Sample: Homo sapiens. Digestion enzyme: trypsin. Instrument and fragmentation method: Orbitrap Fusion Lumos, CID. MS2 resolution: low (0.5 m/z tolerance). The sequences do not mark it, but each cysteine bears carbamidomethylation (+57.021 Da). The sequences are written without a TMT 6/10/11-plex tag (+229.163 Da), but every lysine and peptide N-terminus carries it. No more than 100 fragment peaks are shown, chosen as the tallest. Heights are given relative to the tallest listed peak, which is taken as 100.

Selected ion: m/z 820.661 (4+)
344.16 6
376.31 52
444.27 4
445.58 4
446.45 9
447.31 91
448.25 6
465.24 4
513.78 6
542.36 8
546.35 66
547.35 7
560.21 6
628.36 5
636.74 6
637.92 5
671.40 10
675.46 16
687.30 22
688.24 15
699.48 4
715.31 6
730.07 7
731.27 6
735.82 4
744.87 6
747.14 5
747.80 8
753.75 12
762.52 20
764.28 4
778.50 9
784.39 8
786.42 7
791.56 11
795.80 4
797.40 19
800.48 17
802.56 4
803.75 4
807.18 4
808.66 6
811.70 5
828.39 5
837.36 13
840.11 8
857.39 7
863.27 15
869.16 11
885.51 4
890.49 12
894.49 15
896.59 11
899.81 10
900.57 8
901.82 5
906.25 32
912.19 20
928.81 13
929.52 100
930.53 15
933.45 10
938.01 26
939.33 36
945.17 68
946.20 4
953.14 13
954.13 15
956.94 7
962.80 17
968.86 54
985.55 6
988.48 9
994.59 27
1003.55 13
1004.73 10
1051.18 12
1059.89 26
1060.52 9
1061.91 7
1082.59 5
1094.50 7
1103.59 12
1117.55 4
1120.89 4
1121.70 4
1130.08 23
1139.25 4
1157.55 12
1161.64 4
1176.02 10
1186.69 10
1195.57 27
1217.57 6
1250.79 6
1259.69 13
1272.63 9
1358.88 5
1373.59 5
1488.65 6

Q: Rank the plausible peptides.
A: QLAEEEPMDTDQGNSMLSAIQSEVAK
Confidence in the match: 0.99

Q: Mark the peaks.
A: 376.31 = y(1); 447.31 = y(2); 546.35 = y(3); 675.46 = y(4); 762.52 = y(5); 890.49 = y(6); 1161.64 = y(9); 896.59 = y(15) 2+; 954.13 = y(16) 2+; 1176.02 = y(20) 2+; 542.36 = b(3); 671.40 = b(4); 800.48 = b(5); 929.52 = b(6); 1157.55 = b(8); 1272.63 = b(9); 1373.59 = b(10); 1488.65 = b(11); 837.36 = b(13) 2+; 894.49 = b(14) 2+; 938.01 = b(15) 2+; 1059.89 = b(17) 2+; 1103.59 = b(18) 2+; 1139.25 = b(19) 2+; 1195.57 = b(20) 2+; 1259.69 = b(21) 2+; 945.17 = y(16)-H2O 2+; 828.39 = b(13)-H2O 2+; 994.59 = b(16)-H2O 2+; 1051.18 = b(17)-H2O 2+; 1094.50 = b(18)-H2O 2+; 1130.08 = b(19)-H2O 2+; 1186.69 = b(20)-H2O 2+; 1003.55 = y(7) or b(16) 2+; 448.25 = y(2) iso1; 547.35 = y(3) iso1; 930.53 = b(6) iso1

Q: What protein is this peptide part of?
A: Ubiquitin carboxyl-terminal hydrolase isozyme L5 (UCHL5, Q9Y5K5), residues 241 to 266.

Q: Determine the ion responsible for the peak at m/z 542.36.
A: For m/z 542.36, the assignment is b(3): the first 3 residues (QLA), charge 1+.

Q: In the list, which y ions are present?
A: y1, y2, y3, y4, y5, y6, y9, y15, y16 and y20.

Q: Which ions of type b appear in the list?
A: b3, b4, b5, b6, b8, b9, b10, b11, b13, b14, b15, b17, b18, b19, b20 and b21.